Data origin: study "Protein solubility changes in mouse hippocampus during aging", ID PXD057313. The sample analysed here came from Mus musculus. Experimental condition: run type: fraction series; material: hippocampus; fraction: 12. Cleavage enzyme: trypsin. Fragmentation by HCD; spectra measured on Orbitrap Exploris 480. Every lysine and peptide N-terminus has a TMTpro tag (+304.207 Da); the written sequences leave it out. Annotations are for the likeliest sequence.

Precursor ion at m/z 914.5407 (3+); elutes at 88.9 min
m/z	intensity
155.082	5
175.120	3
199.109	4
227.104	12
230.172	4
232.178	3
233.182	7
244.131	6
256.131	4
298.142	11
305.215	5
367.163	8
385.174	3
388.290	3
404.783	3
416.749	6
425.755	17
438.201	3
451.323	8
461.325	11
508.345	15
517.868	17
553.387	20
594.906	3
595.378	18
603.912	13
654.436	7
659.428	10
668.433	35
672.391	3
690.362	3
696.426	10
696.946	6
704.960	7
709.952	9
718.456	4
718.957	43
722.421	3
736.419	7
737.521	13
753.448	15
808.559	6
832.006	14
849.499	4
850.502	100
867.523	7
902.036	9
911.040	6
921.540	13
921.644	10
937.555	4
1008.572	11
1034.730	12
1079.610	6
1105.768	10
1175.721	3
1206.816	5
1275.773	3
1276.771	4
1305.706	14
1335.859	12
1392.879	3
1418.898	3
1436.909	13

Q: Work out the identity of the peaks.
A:
int. PG 155.082
int. TP 199.109
int. PE 227.104
int. SAP 256.131
int. PEA 298.142
tag ion 305.215
int. PEAS 385.174
b(2)++ 404.783
y(6)-H2O++ 416.749
y(6)++ 425.755
y(1) 451.323
b(3)++ 461.325
y(2) 508.345
b(4)++ 517.868
b(5)++ 553.387
b(6)-H2O++ 594.906
y(3) 595.378
b(6)++ 603.912
b(7)-H2O++ 659.428
b(7)++ 668.433
y(4) 696.426
b(8)-H2O++ 709.952
b(8)++ 718.957
y(5)-NH3 736.419
b(1) 737.521
y(5) 753.448
b(2) 808.559
b(10)++ 832.006
y(6) 850.502
b(11)++ 867.523
b(12)-H2O++ 902.036
b(12)++ 911.040
y(7) 921.540
b(3) 921.644
b(13)-H2O++ 937.555
y(8) 1008.572
b(4) 1034.730
y(9) 1079.610
b(5) 1105.768
b(6) 1206.816
y(11) 1305.706
b(7) 1335.859
b(8)-H2O 1418.898
b(8) 1436.909

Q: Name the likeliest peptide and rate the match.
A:
  KALLATETPEASAPGTSGK - 0.99

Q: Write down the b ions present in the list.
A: b1, b2, b3, b4, b5, b6, b7, b8, b10, b11 and b12.

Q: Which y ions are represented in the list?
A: y1, y2, y3, y4, y5, y6, y7, y8, y9 and y11.

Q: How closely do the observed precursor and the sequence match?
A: Theory gives m/z 914.5337; the error is then +7.7 ppm.

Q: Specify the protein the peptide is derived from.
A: Ribosomal L1 domain-containing protein 1 (Rsl1d1, Q8BVY0), residues 392 to 410.